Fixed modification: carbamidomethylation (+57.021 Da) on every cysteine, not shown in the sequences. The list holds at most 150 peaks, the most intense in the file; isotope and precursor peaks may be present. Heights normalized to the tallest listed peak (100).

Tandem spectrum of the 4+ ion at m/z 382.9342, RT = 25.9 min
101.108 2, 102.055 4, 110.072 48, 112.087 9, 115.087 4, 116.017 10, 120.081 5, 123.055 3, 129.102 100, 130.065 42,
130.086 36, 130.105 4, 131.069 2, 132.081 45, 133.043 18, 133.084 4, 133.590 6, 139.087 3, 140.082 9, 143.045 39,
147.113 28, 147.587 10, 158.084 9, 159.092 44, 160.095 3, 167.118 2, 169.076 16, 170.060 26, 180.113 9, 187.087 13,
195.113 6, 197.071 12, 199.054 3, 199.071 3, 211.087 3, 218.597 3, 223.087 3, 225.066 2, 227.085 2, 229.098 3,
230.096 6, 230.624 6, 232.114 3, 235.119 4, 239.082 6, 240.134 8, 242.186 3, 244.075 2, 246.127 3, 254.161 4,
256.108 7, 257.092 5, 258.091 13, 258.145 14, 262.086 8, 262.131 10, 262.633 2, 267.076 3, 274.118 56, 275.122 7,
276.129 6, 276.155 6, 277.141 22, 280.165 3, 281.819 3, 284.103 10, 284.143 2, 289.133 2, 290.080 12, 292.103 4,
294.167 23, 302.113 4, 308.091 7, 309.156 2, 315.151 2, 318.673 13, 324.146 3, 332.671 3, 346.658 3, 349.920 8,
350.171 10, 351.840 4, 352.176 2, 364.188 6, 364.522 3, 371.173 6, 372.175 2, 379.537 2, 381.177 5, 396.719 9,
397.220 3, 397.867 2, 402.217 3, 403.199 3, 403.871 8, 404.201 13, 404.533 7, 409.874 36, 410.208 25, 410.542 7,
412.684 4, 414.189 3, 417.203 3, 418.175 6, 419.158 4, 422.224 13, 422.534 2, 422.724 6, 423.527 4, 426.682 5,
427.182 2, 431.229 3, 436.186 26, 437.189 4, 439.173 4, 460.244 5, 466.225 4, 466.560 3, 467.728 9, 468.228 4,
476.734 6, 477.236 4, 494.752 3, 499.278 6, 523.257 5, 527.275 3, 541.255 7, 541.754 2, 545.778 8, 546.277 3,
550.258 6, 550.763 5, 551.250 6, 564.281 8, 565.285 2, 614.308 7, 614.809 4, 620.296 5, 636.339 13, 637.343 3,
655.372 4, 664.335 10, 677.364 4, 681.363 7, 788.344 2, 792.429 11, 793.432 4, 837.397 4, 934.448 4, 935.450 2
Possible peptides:
  DWHRPCLKCEK (99%)
Modifications: only the fixed ones
Formula: C65H101N21O18S2
Calculated mass: 1527.7075 Da
Bond coverage: 9 of 10
Source protein: Cysteine-rich protein 1 (Crip1, P63254)
Location: 23-33
Species: Mus musculus
Order not shown by the fragments: D1-W2
Ion assignments: y1-H2O (129.102), a2 (274.118), Imm-H (110.072), Imm-W (159.092), y1-NH3 (130.086), y9 3+ (409.874), y1 (147.113), y3 (436.186), y9 3+ isotope (410.208), Imm-C(cam) (133.043), y2-H2O (258.145), b2-H2O (284.103), Imm-R-NH3 (112.087), y7 2+ (467.728), y4 (564.281), y8 2+ (545.778), a2 isotope (275.122), y9 3+ 2nd isotope (410.542), y9 2+ (614.308), y3-H2O (418.175), PCL internal (371.173), HRPC internal (551.250), y8 3+ (364.188), y2 (276.155), b6 2+ (426.682), y7 2+ isotope (468.228), Imm-E (102.055), y3 isotope (437.189), y3-NH3 (419.158), y1-H2O isotope (130.105), y7 (934.448), y6 (837.397), b3 (439.173), b2 (302.113), y9 2+ isotope (614.809), y5 (677.364), Imm-W isotope (160.095), y8 3+ isotope (364.522), y8 2+ isotope (546.277), RPC internal (414.189), b3-H2O 2+ (211.087), RPCL internal (527.275), y3 2+ (218.597), CLK internal (402.217), b4-H2O 2+ (289.133), y4 isotope (565.285), PCL internal isotope (372.175), Imm-K (101.108), PCLKCE internal (788.344), y7 isotope (935.450), b6 2+ isotope (427.182)

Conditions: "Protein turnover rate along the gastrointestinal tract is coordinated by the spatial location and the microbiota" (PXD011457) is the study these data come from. Sampled organism(s): Mus musculus. The enzyme used for digestion was trypsin. Fragmentation by HCD.